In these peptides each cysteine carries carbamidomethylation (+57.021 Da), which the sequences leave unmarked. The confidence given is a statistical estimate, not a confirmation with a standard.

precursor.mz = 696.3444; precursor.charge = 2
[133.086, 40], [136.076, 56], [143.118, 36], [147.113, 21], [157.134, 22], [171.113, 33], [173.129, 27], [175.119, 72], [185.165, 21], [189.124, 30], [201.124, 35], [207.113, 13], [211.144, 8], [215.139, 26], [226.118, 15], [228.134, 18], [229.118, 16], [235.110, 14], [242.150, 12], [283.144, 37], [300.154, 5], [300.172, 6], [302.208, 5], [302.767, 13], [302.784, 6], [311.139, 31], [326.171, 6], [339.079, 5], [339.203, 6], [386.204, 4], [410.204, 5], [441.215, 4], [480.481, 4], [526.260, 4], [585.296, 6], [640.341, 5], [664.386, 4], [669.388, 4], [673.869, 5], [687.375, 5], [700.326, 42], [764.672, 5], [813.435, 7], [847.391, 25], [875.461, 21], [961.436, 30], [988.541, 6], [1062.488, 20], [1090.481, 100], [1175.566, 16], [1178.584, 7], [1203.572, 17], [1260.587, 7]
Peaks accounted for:
- 189.12: y2 +GL
- 302.21: y3 +L
- 585.30: b5
- 700.33: b6 +D
- 847.39: b7 +F
- 961.44: b9 +GG
- 1090.48: b10 +E
- 1203.57: b11 +L
- 1260.59: b12 +G
- 171.11: y2-H2O
- 1062.49: a10
- 1175.57: a11
- 300.15: internal-GEL
Candidates:
1) RLEEGDFGGELGL	99%
Modifications: none | Molecular formula: C60H94N16O22 | Precursor mass error: +1.0 ppm | Explained intensity: 34% | Precursor neutral mass: 1390.674 Da | Residues the ladder does not order: R1-G5

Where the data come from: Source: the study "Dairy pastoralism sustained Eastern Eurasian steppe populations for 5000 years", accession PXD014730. The sample was digested using trypsin. What were the spectra measured on? Q Exactive.